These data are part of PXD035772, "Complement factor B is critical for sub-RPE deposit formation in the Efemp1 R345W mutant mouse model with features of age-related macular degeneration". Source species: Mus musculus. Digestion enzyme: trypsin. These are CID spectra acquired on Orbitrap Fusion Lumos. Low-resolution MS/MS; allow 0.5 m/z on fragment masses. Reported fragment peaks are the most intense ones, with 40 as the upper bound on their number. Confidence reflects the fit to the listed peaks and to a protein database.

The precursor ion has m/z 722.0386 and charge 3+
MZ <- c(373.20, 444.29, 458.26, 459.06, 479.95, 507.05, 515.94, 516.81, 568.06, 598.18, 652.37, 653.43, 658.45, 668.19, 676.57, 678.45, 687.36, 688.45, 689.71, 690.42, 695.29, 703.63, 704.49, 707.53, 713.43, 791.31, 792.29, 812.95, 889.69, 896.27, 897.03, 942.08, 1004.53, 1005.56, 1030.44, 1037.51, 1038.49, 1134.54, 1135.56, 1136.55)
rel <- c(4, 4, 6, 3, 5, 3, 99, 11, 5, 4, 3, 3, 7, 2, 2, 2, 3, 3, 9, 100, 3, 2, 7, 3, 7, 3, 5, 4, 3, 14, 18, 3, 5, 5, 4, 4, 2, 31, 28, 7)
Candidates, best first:
1. (+229.16)-RPSANC(+57.02)DP(+15.99)YAVTEAIVR (speculative, 25%)
Neutral mass: 2163.094 Da
What each peak is:
b7(2+): 515.94
y10: 1134.54
y10 13C: 1135.56
b10(2+): 689.71
y10(2+): 568.06
b7: 1030.44